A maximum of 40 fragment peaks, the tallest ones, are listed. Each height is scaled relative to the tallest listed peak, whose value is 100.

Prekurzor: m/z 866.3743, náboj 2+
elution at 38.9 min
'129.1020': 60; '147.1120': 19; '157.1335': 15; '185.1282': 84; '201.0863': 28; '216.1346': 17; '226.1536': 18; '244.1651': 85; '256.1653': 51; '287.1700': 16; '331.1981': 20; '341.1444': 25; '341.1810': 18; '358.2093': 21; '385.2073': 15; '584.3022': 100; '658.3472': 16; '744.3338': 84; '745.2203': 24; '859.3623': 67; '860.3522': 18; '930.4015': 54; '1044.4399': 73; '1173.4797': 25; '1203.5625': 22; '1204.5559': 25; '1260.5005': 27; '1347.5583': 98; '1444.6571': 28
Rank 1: IAAESSENADC[Carbamidomethyl]PENPK
Confidence: near certain
PTMs: carbamidomethylation on C11 | Formula: C69H110N20O30S | Error: -4.4 ppm | Bond coverage: 13 of 15 | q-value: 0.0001 | Residues whose order the peaks leave open: I1-A2, P12-E13
Peak identities:
ion	m/z
y5	584.3022
y12	1347.5583
y2	244.1651
b2	185.1282
y6	744.3338
y9	1044.4399
y7	859.3623
y1-H2O	129.1020
y8	930.4015
b3	256.1653
internal-AE	201.0863
y11	1260.5005
internal-PEN	341.1444
y10	1173.4797
y3	358.2093
y1	147.1120
y3-NH3	341.1810
y2-H2O	226.1536
b4	385.2073
a2	157.1335

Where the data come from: The study covers Macaca mulatta and Rattus norvegicus. Conditions of this sample: material: dorsolateral prefrontal cortex; time: 19.5 years of age; age group: aged, low tau phosphorylation; extract: heat-stable fraction, total lysate (unenriched). The enzyme used for digestion was trypsin. Acquisition instrument: Q Exactive.